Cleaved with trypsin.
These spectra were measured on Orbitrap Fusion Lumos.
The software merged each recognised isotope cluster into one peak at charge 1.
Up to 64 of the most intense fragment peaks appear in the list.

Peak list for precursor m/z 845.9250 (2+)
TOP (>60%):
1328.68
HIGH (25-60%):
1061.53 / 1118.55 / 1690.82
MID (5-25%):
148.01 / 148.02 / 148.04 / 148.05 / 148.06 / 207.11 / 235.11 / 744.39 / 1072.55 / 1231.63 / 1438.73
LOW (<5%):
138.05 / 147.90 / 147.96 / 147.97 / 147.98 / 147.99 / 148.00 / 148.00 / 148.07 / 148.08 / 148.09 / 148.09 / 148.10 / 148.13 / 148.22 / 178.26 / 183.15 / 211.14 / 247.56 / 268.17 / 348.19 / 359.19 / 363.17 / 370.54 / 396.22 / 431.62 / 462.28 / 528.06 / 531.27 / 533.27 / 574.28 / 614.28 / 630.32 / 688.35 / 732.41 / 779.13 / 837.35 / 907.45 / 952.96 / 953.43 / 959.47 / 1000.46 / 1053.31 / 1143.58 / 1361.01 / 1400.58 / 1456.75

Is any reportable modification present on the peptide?
Yes, the peptide is modified: a heavy SILAC label on R16.

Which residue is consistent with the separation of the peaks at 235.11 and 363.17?
A difference of 128.06 is observed; it matches glutamine (Q), residue mass 128.06.

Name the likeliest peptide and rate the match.
SFQPLGPGYGISQSSR[+10.0083], 99%

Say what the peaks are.
183.15 int PL-CO; 207.11 a2; 211.14 int PL; 235.11 b2; 268.17 int PLG; 359.19 y3; 363.17 b3; 396.22 int QPLG; 531.27 y10^2+; 574.28 y5; 630.32 b6; 744.39 y7; 907.45 y8; 1061.53 y10; 1118.55 y11; 1231.63 y12; 1328.68 y13; 1438.73 y14-H2O; 1456.75 y14

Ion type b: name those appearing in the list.
b2, b3 and b6.